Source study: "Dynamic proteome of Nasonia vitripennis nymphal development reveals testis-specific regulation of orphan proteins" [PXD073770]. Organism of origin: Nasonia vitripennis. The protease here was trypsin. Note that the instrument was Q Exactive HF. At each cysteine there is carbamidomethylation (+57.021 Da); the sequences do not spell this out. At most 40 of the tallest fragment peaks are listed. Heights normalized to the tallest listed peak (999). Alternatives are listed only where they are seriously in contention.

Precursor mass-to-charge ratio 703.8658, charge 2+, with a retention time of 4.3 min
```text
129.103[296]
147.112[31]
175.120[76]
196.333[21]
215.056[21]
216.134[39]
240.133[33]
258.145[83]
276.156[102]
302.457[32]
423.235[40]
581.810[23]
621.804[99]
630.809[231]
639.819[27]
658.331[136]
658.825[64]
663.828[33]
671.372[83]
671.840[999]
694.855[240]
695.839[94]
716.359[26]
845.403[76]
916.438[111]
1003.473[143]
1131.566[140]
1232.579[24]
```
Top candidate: VTRETEEASKEK (confidence 90%)
Modified residues: none
Molecular formula: C57H99N17O24
Calculated monoisotopic mass: 1405.7049 Da
Mass error: +8.6 ppm
Matched intensity: 47%
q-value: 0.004
From protein: Uncharacterized protein (A0A7M7IMA8)
Precursor neutral mass: 1405.717 Da
Assigned peaks:
129.103 → y1-H2O+
147.112 → y1+
258.145 → y2-H2O+
276.156 → y2+
621.804 → b11-H2O++
630.809 → b11++
694.855 → parent-H2O++
716.359 → b6+
845.403 → b7+
916.438 → b8+
1003.473 → b9+
1131.566 → b10+